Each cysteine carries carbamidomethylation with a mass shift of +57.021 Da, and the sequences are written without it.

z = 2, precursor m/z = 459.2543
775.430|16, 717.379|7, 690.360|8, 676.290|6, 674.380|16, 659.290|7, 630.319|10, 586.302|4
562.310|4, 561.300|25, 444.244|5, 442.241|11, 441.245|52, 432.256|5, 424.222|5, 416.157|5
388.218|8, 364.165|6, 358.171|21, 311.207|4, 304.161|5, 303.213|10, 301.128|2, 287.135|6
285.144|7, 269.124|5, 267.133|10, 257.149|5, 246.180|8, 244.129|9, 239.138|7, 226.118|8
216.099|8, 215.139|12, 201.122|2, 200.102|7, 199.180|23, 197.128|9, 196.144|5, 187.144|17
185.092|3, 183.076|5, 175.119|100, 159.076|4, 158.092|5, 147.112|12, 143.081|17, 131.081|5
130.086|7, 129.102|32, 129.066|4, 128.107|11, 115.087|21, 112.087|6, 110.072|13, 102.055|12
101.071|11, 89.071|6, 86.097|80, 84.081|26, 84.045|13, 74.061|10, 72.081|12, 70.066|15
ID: AATLEEKR [very strong]
Mods: none; Share of listed intensity explained: 47%; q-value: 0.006; From protein: Myosin-14 (Myh14, Q6URW6); Residues: 1746-1753; Precursor neutral mass: 916.494 Da; Order taken from the database: none
Assignments: 74.06 = immonium T; 84.05 = immonium E-H2O; 84.08 = immonium K-NH3; 86.10 = immonium L/I; 102.06 = immonium E; 112.09 = immonium R-NH3; 115.09 = a2; 143.08 = b2; 158.09 = y1-NH3; 175.12 = y1; 226.12 = b3-H2O; 244.13 = b3; 303.21 = y2; 388.22 = y6++; 432.26 = y3; 561.30 = y4; 674.38 = y5; 775.43 = y6

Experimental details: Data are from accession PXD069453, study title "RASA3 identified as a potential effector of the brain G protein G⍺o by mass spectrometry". Source organism: Mus musculus. Conditions of this sample: material: whole brain lysate immunoprecipitate; treatment: anti-Gαo IP, GTPγS; dose: 100 µM nucleotide; extract: gel plug in-gel tryptic digest. The digesting enzyme was trypsin. Measured on Q Exactive Plus.